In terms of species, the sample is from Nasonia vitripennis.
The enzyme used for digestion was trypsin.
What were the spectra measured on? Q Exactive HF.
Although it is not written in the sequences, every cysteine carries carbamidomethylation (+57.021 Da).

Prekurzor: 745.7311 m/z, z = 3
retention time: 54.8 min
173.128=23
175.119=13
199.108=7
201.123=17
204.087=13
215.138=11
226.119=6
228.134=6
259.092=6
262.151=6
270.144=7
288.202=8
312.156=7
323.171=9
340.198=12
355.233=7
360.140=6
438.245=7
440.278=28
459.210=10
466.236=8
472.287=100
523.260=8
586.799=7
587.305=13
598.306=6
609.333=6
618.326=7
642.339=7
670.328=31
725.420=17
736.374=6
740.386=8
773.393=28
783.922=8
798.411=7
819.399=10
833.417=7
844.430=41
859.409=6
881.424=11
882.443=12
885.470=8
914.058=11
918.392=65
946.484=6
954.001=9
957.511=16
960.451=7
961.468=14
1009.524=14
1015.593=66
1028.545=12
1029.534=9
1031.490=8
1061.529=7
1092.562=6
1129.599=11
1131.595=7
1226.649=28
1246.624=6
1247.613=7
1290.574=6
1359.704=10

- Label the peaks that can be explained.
  175.119: y_1 +R
288.202: y_2 +L
472.287: y_4 +PS
773.393: y_6 +WD
844.430: y_7 +A
957.511: y_8 +I
1028.545: y_9 +A
1129.599: y_10 +T
1226.649: y_11 +P
885.470: y_16²⁺
954.001: y_17²⁺ +H
201.123: b_2 +TV
466.236: b_4 +QH
523.260: b_5 +G
670.328: b_6 +F
881.424: b_8 +PN
1009.524: b_9 +K
882.443: b_16²⁺
228.134: y_4-NH3²⁺
312.156: b_3-NH3
173.128: a_2
438.245: a_4
642.339: a_6
199.108: PT internal
270.144: PTA internal
340.198: PNK internal
609.333: PNKPTA internal

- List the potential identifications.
  TVQHGFPNKPTAIAWDPSLR
Match confidence: very strong

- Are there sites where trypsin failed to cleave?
  No.

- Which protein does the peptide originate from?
  Lethal giant larvae homologue 2 domain-containing protein (A0A7M7H4I0), residues 29 to 48 (other genes whose proteins hold it: 5).

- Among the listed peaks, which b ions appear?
  b2, b4, b5, b6, b8, b9 and b16.